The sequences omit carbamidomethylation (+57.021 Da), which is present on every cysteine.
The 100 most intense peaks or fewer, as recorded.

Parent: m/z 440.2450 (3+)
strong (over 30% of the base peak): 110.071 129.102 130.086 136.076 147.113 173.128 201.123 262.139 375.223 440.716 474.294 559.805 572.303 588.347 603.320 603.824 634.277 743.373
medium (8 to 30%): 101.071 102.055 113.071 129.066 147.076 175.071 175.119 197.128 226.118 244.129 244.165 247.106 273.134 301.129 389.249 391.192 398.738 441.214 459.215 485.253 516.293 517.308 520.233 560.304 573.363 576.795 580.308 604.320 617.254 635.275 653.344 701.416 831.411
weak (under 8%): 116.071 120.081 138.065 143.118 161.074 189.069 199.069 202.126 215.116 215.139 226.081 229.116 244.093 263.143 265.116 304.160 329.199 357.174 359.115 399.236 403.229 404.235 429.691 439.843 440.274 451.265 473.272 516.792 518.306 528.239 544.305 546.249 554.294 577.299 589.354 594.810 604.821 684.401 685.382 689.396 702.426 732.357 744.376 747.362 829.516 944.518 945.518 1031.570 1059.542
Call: ISSSDKQVVLDK - 99%
Monoisotopic mass: 1317.7140 Da; Mass error: -0.6 ppm; Bond coverage: 10 of 11; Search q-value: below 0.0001; Species: Nasonia vitripennis; Neutral mass: 1317.713 Da; Stretches of unproven order: S4-D5
Fragment matches: y1 (147.113); y2 (262.139); y3 (375.223); y4 (474.294); y5 (573.363); y6 (701.416); y7 (829.516); y9 (1031.570); y9++ (516.293); y10++ (559.805); y11++ (603.320); b2 (201.123); y1-H2O (129.102); y1-NH3 (130.086); y2-H2O (244.129); y6-NH3 (684.401); y11-NH3++ (594.810); b4-H2O (357.174); a2 (173.128); imm. Q (101.071); b2 M+1 (202.126); y2 M+1 (263.143); y9++ M+1 (516.792); y10++ M+1 (560.304); y11++ M+1 (603.824)

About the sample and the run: The sample under study is from Nasonia vitripennis. Digested with trypsin. The instrument in this experiment was Q Exactive HF.